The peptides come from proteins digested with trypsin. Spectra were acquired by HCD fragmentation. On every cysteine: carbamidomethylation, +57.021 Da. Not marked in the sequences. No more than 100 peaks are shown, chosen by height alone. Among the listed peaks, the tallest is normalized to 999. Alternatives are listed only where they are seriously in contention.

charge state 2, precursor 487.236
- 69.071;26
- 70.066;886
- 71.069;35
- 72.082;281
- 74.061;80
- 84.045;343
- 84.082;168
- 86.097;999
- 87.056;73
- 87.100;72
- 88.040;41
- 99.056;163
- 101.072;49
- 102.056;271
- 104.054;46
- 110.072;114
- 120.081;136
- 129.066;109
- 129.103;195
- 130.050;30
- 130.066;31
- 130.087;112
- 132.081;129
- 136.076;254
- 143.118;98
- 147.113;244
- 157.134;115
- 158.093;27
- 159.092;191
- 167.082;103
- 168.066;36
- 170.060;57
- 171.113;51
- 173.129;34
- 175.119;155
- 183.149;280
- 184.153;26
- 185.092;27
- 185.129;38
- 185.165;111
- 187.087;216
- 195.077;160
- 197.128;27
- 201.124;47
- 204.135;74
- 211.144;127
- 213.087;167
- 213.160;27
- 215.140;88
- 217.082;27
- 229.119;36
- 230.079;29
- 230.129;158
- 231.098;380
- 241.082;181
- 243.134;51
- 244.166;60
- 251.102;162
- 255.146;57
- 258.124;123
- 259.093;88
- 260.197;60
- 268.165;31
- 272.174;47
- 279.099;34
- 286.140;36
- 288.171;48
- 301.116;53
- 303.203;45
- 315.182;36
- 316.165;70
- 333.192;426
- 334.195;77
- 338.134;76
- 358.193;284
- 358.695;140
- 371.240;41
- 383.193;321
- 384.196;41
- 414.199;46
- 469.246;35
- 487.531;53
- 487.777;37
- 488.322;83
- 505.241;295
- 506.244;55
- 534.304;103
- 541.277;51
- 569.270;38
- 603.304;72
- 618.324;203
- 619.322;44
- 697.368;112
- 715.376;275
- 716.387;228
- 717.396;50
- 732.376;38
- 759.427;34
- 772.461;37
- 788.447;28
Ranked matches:
#1 EEPLGDWK - 99%
Modifications: none
Bonds covered: 5 of 7
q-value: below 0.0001
Measured neutral mass: 972.457 Da
Residues the ladder does not order: G5-D6
What each peak is: 70.07 -> imm(P), 71.07 -> imm(P) isotope, 84.05 -> imm(E-H2O), 84.08 -> imm(K-NH3), 86.10 -> imm(L/I), 87.10 -> imm(L/I) isotope, 88.04 -> imm(D), 102.06 -> a(1)+, 129.10 -> y(1)-H2O+, 130.09 -> y(1)-NH3+, 143.12 -> internal-LG-CO, 147.11 -> y(1)+, 159.09 -> imm(W), 171.11 -> internal-LG, 183.15 -> internal-PL-CO, 184.15 -> internal-PL-CO isotope, 211.14 -> internal-PL, 231.10 -> a(2)+, 241.08 -> b(2)-H2O+, 259.09 -> b(2)+, 268.17 -> internal-PLG, 286.14 -> internal-LGD, 315.18 -> y(2)-H2O+, 316.17 -> y(2)-NH3+, 333.19 -> y(2)+, 334.20 -> y(2)+ isotope, 338.13 -> b(3)-H2O+, 358.19 -> y(6)++, 358.70 -> y(6)++ isotope, 383.19 -> internal-PLGD, 384.20 -> internal-PLGD isotope, 414.20 -> y(7)-NH3++, 505.24 -> y(4)+, 506.24 -> y(4)+ isotope, 569.27 -> internal-PLGDW, 618.32 -> y(5)+, 619.32 -> y(5)+ isotope, 697.37 -> y(6)-H2O+, 715.38 -> y(6)+